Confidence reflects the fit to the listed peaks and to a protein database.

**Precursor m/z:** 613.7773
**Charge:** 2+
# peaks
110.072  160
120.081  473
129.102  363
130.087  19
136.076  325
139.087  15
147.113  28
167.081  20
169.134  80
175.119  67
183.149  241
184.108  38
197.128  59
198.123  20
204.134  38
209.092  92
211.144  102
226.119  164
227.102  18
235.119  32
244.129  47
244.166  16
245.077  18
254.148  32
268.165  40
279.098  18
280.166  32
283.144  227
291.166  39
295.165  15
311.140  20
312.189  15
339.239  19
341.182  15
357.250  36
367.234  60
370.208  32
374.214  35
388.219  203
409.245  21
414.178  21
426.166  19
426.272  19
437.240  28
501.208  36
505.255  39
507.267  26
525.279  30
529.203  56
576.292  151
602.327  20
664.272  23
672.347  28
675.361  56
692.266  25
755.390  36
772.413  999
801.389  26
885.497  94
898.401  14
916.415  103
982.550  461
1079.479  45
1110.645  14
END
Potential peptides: {"FYDEFHPSGK": "secure"}
PTMs: none
Molecular formula: C58H75N13O17
Calculated monoisotopic mass: 1225.5404 Da
Mass error: -0.3 ppm
Matched intensity: 41%
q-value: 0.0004
Protein match: Prostaglandin reductase 1 (LOC118264098, A0A9R0CX55)
Position in protein: 100-109
Precursor neutral mass: 1225.540 Da
Order taken from the database: none
Fragment assignments: 147.113 is y1 +K; 204.134 is y2 +G; 291.166 is y3 +S; 388.219 is y4 +P; 525.279 is y5 +H; 672.347 is y6 +F; 801.389 is y7 +E; 916.415 is y8 +D; 1079.479 is y9 +Y; 311.140 is b2 +FY; 426.166 is b3 +D; 129.102 is y1-H2O; 130.087 is y1-NH3; 370.208 is y4-H2O; 507.267 is y5-H2O; 898.401 is y8-H2O; 283.144 is a2; 414.178 is int(EFH); 529.203 is int(DEFH); 110.072 is imm. H; 120.081 is imm. F; 136.076 is imm. Y

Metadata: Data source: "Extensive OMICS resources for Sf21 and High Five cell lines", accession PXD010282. Organisms in this study: Spodoptera frugiperda and Trichoplusia ni. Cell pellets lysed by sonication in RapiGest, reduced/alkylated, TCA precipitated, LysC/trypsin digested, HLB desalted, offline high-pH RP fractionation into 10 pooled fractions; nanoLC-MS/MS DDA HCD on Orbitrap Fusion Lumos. Recorded for this sample: strain: Sf21; material: cells; extract: tryptic peptides, high pH reversed-phase prefractionated; method: MaxQuant Andromeda peak list, HCD FTMS. Cleaved with trypsin. Peaks come from MaxQuant's processed lists, in which most multiply charged fragments are given as 1+.